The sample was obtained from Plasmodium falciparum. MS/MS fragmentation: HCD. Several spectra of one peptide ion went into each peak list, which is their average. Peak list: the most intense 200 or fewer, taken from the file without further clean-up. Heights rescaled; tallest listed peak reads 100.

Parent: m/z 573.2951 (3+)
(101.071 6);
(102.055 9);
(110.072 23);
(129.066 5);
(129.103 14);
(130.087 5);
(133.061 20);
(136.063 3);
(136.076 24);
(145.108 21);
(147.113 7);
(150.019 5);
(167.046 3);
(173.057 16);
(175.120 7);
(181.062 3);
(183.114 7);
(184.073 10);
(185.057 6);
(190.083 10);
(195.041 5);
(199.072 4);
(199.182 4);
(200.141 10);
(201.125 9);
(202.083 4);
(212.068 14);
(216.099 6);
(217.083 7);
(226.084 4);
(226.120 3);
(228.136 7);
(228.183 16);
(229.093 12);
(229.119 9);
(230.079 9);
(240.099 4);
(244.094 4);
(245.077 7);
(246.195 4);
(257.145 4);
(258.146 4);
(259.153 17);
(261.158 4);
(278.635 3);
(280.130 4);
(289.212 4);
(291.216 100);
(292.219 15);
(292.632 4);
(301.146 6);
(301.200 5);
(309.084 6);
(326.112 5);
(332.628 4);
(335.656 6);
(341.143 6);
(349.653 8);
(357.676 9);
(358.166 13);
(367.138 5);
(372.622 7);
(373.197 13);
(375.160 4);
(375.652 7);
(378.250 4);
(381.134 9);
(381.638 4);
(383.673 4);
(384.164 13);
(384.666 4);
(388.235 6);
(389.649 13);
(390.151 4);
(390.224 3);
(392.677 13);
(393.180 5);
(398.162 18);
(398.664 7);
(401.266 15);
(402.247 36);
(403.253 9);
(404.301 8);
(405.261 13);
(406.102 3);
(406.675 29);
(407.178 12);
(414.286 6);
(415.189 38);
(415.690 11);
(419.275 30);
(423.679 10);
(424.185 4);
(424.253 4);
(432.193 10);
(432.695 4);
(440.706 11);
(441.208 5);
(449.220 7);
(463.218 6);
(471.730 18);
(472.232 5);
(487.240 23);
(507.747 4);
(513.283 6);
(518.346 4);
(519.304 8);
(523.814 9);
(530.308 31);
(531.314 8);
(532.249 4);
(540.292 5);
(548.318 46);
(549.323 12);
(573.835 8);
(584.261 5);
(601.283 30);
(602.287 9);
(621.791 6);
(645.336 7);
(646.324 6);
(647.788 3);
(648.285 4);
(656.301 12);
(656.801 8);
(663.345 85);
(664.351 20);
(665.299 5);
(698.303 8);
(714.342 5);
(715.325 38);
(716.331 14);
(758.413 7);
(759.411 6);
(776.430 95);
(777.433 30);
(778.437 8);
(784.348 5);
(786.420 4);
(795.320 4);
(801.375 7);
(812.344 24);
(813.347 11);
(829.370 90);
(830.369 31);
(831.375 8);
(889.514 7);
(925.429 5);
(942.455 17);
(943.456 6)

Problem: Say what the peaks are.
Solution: 291.216 y1 +K[iTRAQ4plex], 419.275 y2 +Q, 548.318 y3 +E, 663.345 y4 +D, 776.430 y5 +L, 889.514 y6 +I, 259.153 b1 +[iTRAQ4plex]-N, 373.197 b2 +N, 487.240 b3 +N, 601.283 b4 +N, 715.325 b5 +N, 829.370 b6 +N, 942.455 b7 +I, 401.266 y2-H2O, 402.247 y2-NH3, 530.308 y3-H2O, 645.336 y4-H2O, 646.324 y4-NH3, 758.413 y5-H2O, 584.261 b4-NH3, 698.303 b5-NH3, 812.344 b6-NH3, 925.429 b7-NH3, 801.375 a6, 200.141 int(NI-CO), 201.125 int(LD-CO), 217.083 int(DE-CO), 228.136 int(NI), 229.093 int(NN), 229.119 int(LD), 245.077 int(DE), 358.166 int(LDE), 101.071 immonium Q, 102.055 immonium E, 145.108 tag ion, 292.219 y1 isotope, 403.253 y2-NH3 isotope, 531.314 y3-H2O isotope, 549.323 y3 isotope, 602.287 b4 isotope, 664.351 y4 isotope, 716.331 b5 isotope, 759.411 y5-H2O isotope, 777.433 y5 isotope, 778.437 y5 2nd isotope, 813.347 b6-NH3 isotope, 830.369 b6 isotope, 831.375 b6 2nd isotope, 943.456 b7 isotope

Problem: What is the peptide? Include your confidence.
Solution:
- [iTRAQ4plex]-NNNNNNILDEQK[iTRAQ4plex]	near certain, 99%

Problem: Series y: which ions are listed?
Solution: y1, y2, y3, y4, y5 and y6.

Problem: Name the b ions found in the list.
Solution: b1, b2, b3, b4, b5, b6 and b7.

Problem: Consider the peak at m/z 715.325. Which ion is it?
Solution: m/z 715.325 is assigned as b5, that is, the first 5 residues (NNNNN), charge 1+.